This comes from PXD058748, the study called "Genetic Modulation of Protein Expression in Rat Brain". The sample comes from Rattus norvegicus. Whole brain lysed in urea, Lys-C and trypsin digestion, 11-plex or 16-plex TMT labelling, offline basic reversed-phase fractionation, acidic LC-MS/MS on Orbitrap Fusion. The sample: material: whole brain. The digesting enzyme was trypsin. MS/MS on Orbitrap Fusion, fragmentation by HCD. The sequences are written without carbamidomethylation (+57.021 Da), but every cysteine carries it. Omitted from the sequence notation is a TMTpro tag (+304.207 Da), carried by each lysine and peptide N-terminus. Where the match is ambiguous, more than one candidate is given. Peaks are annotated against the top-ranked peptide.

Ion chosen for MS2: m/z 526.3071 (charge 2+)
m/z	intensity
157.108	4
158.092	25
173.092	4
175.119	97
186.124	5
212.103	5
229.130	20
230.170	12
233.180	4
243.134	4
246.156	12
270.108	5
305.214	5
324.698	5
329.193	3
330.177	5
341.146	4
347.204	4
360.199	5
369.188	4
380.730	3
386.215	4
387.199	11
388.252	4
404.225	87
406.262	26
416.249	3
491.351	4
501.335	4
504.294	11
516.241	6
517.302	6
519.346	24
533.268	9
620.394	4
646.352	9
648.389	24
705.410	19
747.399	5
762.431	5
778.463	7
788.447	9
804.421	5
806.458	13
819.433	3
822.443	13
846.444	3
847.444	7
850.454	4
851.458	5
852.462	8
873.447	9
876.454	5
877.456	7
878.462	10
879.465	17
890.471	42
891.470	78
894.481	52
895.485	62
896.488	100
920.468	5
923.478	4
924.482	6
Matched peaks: 157.108 = y(1)-H2O, 158.092 = y(1)-NH3, 173.092 = internal TA, 175.119 = y(1), 229.130 = y(2)-NH3, 243.134 = internal IE, 246.156 = y(2), 305.214 = intact tag, 329.193 = y(3)-H2O, 330.177 = y(3)-NH3, 347.204 = y(3), 386.215 = y(4)-H2O, 387.199 = y(4)-NH3, 404.225 = y(4), 406.262 = b(1), 491.351 = a(2), 501.335 = b(2)-H2O, 516.241 = y(5)-NH3, 517.302 = p-H2O 2+, 519.346 = b(2), 533.268 = y(5), 620.394 = a(3), 646.352 = y(6), 648.389 = b(3), 705.410 = b(4), 778.463 = a(5), 788.447 = b(5)-H2O, 806.458 = b(5)
Top candidate: TIEGTAR (99%)
Modified residues: only the fixed ones; Formula: C38[13C]7H79N11[15N]2O15; Monoisotopic mass: 1050.5994 Da; Mass error: +0.2 ppm; Intensity explained: 46%; Bond coverage: 6 of 6; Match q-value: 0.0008; Measured neutral mass: 1050.600 Da; Residues whose order the peaks leave open: none